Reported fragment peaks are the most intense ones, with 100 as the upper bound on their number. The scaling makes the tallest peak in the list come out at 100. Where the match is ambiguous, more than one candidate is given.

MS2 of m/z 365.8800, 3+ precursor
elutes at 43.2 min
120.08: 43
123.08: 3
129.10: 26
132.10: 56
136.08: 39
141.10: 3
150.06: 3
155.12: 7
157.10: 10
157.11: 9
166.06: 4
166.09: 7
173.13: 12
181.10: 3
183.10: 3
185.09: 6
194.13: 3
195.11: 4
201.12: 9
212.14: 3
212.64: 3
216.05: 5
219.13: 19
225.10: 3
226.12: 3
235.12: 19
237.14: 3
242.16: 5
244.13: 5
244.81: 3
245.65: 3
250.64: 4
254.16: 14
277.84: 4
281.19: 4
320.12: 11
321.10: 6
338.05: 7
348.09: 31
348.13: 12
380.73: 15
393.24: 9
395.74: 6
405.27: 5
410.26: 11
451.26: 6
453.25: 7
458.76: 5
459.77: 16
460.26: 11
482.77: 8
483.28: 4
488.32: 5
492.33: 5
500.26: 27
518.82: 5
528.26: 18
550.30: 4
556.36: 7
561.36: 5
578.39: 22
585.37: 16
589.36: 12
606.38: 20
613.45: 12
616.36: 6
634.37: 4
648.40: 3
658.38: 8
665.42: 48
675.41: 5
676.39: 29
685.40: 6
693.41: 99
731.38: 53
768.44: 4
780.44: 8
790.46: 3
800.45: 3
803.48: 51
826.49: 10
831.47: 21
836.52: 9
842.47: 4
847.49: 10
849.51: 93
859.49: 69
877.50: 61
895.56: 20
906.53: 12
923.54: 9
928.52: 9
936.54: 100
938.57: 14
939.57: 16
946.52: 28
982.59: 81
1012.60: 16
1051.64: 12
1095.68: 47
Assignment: RPRPVSPSSL (very strong, 99%)
Modified residues: none
Calculated monoisotopic mass: 1094.6196 Da
Protein: Serine/threonine-protein kinase SIK1 (SIK1, P57059)
Protein positions: 430-439
Taxon: Homo sapiens
Stretches of unproven order: R1-P2, P4-V5
Fragment annotation: 693.41 [b6] | 849.51 [a8] | 859.49 [b8-H2O] | 877.50 [b8] | 132.10 [y1] | 665.42 [a6] | 676.39 [b6-NH3] | 946.52 [b9-H2O] | 578.39 [a5] | 606.38 [b5] | 219.13 [y2] | 254.16 [b2] | 589.36 [b5-NH3] | 410.26 [b3] | 393.24 [b3-NH3] | 201.12 [y2-H2O] | 482.77 [b9(2+)] | 395.74 [b7(2+)] | 675.41 [b6-H2O] | 634.37 [int(PRPVSP)] | 842.47 [y8] | 237.14 [b2-NH3] | 790.46 [b7] | 245.65 [b4-NH3(2+)]

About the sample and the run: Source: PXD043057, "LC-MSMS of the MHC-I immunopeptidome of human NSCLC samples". Sample organism: Homo sapiens. Recorded for this sample: material: lung tumor tissue; clinical group: non-small cell lung carcinoma; extract: MHC class I immunoprecipitation (W6/32), eluted peptides. Measurement was carried out with no protease digestion. Data were collected on orbitrap.